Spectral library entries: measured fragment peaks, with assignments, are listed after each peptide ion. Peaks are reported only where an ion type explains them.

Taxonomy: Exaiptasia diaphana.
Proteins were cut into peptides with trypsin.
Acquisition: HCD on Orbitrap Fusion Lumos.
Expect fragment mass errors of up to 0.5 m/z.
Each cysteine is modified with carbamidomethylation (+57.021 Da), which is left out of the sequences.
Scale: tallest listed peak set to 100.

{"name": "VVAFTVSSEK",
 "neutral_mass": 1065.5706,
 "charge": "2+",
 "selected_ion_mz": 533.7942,
 "ions": [[120.15, 30, "imm(F)"], [129.15, 100, "y1-H2O"], [147.10, 51, "y1"], [171.15, 86, "a2"], [199.13, 46, "b2"], [258.10, 28, "y2-H2O"], [450.20, 22, "y4"], [650.24, 26, "y6"], [797.28, 30, "y7"], [868.36, 96, "y8"], [869.36, 51, "y8 iso1"]]}
Reliability: 99%

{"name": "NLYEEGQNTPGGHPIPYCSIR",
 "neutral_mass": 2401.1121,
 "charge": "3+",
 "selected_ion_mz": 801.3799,
 "ions": [[136.09, 47, "imm(Y)"], [175.11, 16, "y1"], [200.09, 98, "a2"], [228.13, 32, "b2"], [391.16, 28, "b3"], [677.42, 59, "y12++"], [728.07, 25, "y13++"], [795.29, 70, "y6"], [796.27, 37, "y6 iso1"], [877.57, 47, "y16++"], [933.35, 15, "y17-NH3++ or y17-H2O++"], [942.06, 42, "y17++"], [997.58, 18, "y18-H2O++"], [1005.40, 100, "y8"], [1088.13, 48, "y19++"], [1353.49, 25, "y12"], [1354.55, 18, "y12 iso1"]]}
Reliability: 99%

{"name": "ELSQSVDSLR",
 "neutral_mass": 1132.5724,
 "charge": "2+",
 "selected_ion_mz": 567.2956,
 "ions": [[175.08, 19, "y1"], [215.06, 84, "a2"], [243.15, 51, "b2"], [375.15, 23, "y3"], [490.17, 31, "y4"], [558.48, 14, "parent-H2O++"], [589.25, 27, "y5"], [676.20, 67, "y6"], [677.35, 26, "y6 iso1"], [787.33, 15, "y7-NH3"], [804.33, 17, "y7"], [818.32, 28, "a8"], [891.36, 100, "y8"], [892.38, 39, "y8 iso1"]]}
Reliability: 99%

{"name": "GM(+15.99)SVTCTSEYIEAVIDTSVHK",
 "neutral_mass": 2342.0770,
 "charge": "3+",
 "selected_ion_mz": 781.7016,
 "ions": [[129.09, 24, "y1-H2O"], [136.04, 63, "imm(Y)"], [205.09, 54, "b2"], [274.03, 49, "b3-H2O"], [284.13, 49, "y2"], [292.10, 33, "b3"], [373.12, 33, "b4-H2O"], [571.25, 43, "y5"], [686.28, 62, "y6"], [687.33, 32, "y6 iso1"], [772.50, 26, "b14++"], [799.31, 100, "y7"], [800.35, 58, "y7 iso1"], [898.36, 64, "y8"], [899.37, 34, "y8 iso1"], [969.34, 94, "b9"], [970.37, 57, "b9 iso1"], [1098.46, 94, "y10"], [1099.44, 59, "y10 iso1"], [1114.39, 23, "b10-H2O"], [1132.28, 22, "b10"], [1211.48, 38, "y11"], [1212.50, 27, "y11 iso1"]]}
Reliability: 99%